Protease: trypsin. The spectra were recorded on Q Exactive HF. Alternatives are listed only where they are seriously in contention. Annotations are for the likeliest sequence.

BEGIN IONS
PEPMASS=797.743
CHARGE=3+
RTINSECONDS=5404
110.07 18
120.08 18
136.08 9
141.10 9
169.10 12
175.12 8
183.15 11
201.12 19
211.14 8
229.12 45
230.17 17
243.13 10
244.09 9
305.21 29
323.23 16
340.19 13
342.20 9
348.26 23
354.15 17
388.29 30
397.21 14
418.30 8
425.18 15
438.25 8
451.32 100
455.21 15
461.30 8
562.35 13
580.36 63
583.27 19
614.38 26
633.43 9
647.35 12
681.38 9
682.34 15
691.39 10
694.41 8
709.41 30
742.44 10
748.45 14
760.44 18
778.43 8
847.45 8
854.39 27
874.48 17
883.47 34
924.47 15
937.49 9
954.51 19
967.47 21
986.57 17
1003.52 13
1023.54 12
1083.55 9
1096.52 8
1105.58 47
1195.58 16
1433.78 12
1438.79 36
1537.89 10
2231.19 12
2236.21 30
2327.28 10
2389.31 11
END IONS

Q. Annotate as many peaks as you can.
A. {"451.32": "y1", "580.36": "y2", "709.41": "y3", "883.47": "y5", "954.51": "y6", "1083.55": "y7", "229.12": "b2", "342.20": "b3", "681.38": "b6", "924.47": "b8", "1023.54": "b9", "1195.58": "b11", "562.35": "y2-H2O", "691.39": "y3-H2O", "778.43": "y4-H2O", "201.12": "a2", "340.19": "int(ELP)", "455.21": "int(PLED)", "583.27": "int(PLEDQ)", "682.34": "int(PLEDQV)", "305.21": "cleaved tag"}

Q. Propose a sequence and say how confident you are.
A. VELPLEDQVGDLEASSEEK(tmtpro)
Conf.: confident, 99%

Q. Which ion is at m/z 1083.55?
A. What appears at m/z 1083.55 is y7, namely the last 7 residues (EASSEEK), charge 1+.

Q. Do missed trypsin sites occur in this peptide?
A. Count: 0.

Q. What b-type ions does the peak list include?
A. b2, b3, b6, b8, b9 and b11.